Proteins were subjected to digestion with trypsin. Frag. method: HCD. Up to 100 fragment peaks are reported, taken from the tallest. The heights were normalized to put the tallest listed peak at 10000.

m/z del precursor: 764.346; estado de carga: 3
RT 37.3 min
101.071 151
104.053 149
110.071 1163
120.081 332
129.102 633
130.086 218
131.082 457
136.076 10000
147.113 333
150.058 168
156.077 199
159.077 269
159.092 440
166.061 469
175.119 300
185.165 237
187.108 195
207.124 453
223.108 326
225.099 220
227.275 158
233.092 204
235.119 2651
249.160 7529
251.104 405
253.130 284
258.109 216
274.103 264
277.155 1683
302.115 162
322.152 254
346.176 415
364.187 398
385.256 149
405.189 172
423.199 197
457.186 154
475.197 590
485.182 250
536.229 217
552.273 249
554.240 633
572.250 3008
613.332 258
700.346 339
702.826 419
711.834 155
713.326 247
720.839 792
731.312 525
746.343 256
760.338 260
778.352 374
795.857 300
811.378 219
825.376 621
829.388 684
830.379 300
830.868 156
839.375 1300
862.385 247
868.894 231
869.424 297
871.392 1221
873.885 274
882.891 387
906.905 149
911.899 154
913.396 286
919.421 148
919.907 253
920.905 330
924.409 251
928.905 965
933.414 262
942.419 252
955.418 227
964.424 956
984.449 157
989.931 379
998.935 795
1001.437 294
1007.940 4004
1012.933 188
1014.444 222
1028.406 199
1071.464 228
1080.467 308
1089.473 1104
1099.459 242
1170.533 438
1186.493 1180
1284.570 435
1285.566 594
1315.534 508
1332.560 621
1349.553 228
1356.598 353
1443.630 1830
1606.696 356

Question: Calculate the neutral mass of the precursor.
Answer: Result 2290.016 Da; calc: (m/z − 1.00728) × 3.

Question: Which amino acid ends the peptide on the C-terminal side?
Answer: Methionine, symbol M.

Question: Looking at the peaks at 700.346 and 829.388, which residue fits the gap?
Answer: A gap of 129.042 fits glutamate (E), residue mass 129.043.

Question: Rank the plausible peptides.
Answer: LYSADWDRPWGDEKPHSTM
Certainty: confident

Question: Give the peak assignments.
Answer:
imm Y 136.076
a2 249.160
y17²⁺ 1007.940
y5 572.250
internal PH 235.119
b2 277.155
y14²⁺ 871.392
imm H 110.071
y18²⁺ 1089.473
y15²⁺ 928.905
y16²⁺ 964.424
y17-H2O²⁺ 998.935
y12²⁺ 720.839
y7 829.388
y5-H2O 554.240
y11+i 1285.566
y4 475.197
internal SA-CO 131.082
internal PH-CO 207.124
imm W 159.092
y11 1284.570
b3-H2O 346.176
y2 251.104
b3 364.187
y13²⁺ 778.352
y6 700.346
y18-H2O²⁺ 1080.467
y9 1001.437
internal SA 159.077
internal SAD 274.103
internal PHS 322.152
y15-H2O²⁺ 919.907
y14-H2O²⁺ 862.385
internal PWGDEK 713.326
y16-H2O²⁺ 955.418
internal HS 225.099
y7-H2O 811.378
y2-H2O 233.092
internal PHST 423.199
y1 150.058
internal DW 302.115
y12-H2O²⁺ 711.834
y4-H2O 457.186
imm M 104.053